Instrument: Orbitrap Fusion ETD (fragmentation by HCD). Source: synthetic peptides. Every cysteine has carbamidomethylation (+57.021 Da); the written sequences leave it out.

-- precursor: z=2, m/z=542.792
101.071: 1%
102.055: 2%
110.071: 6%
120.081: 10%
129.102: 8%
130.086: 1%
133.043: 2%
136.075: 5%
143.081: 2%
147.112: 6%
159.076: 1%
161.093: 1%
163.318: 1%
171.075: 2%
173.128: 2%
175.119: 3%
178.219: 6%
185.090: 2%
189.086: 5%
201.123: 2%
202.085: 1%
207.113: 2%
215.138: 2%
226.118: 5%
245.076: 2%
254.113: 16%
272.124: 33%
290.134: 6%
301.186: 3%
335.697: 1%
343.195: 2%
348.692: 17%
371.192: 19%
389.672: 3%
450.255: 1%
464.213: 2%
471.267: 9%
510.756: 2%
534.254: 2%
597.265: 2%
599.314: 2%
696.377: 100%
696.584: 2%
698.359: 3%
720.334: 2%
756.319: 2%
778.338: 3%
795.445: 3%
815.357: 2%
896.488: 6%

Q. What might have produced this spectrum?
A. STTVPQPQAR [99%]

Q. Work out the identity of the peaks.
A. 696.377: y(6), 272.124: b(3)-H2O, 371.192: b(4)-H2O, 348.692: y(6)++, 471.267: y(4), 896.488: y(8), 290.134: b(3), 189.086: b(2), 226.118: int(PQ), 795.445: y(7), 175.119: y(1), 201.123: int(TV), 171.075: b(2)-H2O, 173.128: int(TV-CO), 101.071: immonium Q, 161.093: a(2)

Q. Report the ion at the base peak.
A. That's y(6) at m/z 696.377, in other words the last 6 residues (PQPQAR), charge 1+.

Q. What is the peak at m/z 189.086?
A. The peak at m/z 189.086 is b(2): the first 2 residues (ST), charge 1+.

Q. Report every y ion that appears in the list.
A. y1, y4, y6, y7 and y8.

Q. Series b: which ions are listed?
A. b2 and b3.